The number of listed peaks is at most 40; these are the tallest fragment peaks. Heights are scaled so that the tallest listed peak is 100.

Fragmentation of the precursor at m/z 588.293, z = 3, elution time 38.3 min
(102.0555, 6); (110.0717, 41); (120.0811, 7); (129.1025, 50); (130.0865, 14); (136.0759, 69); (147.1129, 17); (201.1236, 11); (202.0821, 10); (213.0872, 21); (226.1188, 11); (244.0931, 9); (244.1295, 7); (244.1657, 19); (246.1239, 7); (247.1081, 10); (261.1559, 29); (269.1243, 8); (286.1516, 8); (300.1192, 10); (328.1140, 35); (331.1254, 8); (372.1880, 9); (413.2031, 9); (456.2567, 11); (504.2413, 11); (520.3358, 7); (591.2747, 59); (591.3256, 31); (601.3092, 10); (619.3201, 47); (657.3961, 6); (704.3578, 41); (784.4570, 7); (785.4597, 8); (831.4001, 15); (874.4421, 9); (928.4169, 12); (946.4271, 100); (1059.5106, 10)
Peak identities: 147.1129 [y1 +K], 261.1559 [y2 +N], 504.2413 [y4 +NE], 591.2747 [y5 +S], 704.3578 [y6 +I], 286.1516 [b2 +ER], 456.2567 [b4 +IG], 619.3201 [b5 +Y], 831.4001 [b7 +PD], 946.4271 [b8 +D], 1059.5106 [b9 +I], 129.1025 [y1-H2O], 130.0865 [y1-NH3], 244.1295 [y2-NH3], 372.1880 [y3-H2O], 269.1243 [b2-NH3], 601.3092 [b5-H2O], 928.4169 [b8-H2O], 102.0555 [a1], 591.3256 [a5], 201.1236 [internal-IS], 202.0821 [internal-SN], 213.0872 [internal-PD], 244.0931 [internal-NE], 328.1140 [internal-PDD], 331.1254 [internal-SNE], 136.0759 [immonium Y]
Best match: ERIGYPDDIISNENK, 0.99
PTMs: none
Molecular formula: C75H119N21O28
Calculated mass: 1761.8533 Da
Explained intensity: 81%
Protein match: Neprilysin (Mme, Q61391)
Species: Mus musculus
Neutral mass: 1761.857 Da

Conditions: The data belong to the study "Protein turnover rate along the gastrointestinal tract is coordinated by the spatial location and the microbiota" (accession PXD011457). The sample was obtained from Mus musculus. Sample conditions: fraction: SAX fraction pH 3. The proteins were cleaved with trypsin. Which fragmentation method? HCD.